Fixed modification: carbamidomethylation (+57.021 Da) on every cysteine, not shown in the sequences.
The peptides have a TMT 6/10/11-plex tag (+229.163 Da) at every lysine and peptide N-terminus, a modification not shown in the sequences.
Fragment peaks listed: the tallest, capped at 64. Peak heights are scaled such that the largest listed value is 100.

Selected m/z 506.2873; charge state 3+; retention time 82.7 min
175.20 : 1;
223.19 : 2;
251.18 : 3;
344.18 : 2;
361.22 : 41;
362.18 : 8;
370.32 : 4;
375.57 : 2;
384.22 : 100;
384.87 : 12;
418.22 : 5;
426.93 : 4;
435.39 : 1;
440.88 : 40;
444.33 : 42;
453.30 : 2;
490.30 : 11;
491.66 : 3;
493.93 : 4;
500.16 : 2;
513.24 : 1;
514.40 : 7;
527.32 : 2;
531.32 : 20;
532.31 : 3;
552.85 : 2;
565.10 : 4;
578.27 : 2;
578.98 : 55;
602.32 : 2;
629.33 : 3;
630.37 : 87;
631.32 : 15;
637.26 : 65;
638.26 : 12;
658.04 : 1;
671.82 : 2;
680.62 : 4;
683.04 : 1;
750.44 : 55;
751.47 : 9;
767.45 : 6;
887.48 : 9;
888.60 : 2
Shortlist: {"TSIVHLFEWR": "99%"}
Modified residues: only the fixed ones
Formula: C69[13C]4H110N17[15N]O17
Mass error: -0.0 ppm
Intensity explained: 90%
Bonds covered: 7 of 9
Measured neutral mass: 1515.840 Da
Order not shown by the fragments: T1-S2, W9-R10
Peak assignments: 361.22 = y2+, 362.18 = y2+ iso1, 384.22 = b5++, 418.22 = b2+, 440.88 = b6++, 444.33 = y6++, 490.30 = y3+, 493.93 = y7++, 514.40 = b7++, 531.32 = b3+, 532.31 = b3+ iso1, 578.98 = b8++, 630.37 = b4+, 631.32 = b4+ iso1, 637.26 = y4+, 638.26 = y4+ iso1, 750.44 = y5+, 751.47 = y5+ iso1, 767.45 = b5+, 887.48 = y6+, 888.60 = y6+ iso1

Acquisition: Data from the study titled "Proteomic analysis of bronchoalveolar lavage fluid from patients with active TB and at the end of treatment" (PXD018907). This sample is of Homo sapiens origin. Cleavage enzyme: trypsin. Run on Orbitrap Fusion Lumos, fragmented with CID. Expect fragment mass errors of up to 0.5 m/z.